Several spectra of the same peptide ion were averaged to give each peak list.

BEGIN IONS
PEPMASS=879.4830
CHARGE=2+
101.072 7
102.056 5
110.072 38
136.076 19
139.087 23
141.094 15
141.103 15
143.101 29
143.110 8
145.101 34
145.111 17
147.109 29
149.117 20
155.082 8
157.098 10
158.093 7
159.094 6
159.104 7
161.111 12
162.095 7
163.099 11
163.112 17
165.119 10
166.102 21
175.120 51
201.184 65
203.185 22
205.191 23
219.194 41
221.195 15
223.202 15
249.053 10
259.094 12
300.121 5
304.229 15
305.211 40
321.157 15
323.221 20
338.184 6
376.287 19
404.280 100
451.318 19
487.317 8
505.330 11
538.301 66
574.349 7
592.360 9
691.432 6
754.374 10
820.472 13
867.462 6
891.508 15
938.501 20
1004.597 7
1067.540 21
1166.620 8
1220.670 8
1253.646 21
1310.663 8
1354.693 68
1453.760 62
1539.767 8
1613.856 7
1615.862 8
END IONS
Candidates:
- [+304.2054]-VTSVEAITDTVYR | 99%
Backbone bonds with an ion: 10 of 12
Protein match: NAD(P)H-flavin reductase (fre, P0AEN1)
Protein positions: 8-20
Peak annotations: immonium E (102.056), immonium Y (136.076), y1-NH3 (158.093), y1 (175.120), intact tag (305.211), y2-NH3 (321.157), y2 (338.184), a1 (376.287), b1 (404.280), b2-H2O (487.317), b2 (505.330), y4 (538.301), b3-H2O (574.349), b3 (592.360), b4 (691.432), y6 (754.374), b5 (820.472), y7 (867.462), b6 (891.508), y8 (938.501), b7 (1004.597), y9 (1067.540), y10 (1166.620), b9 (1220.670), y11 (1253.646), y12 (1354.693)

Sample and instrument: Sample: Escherichia coli. Fragmentation by HCD.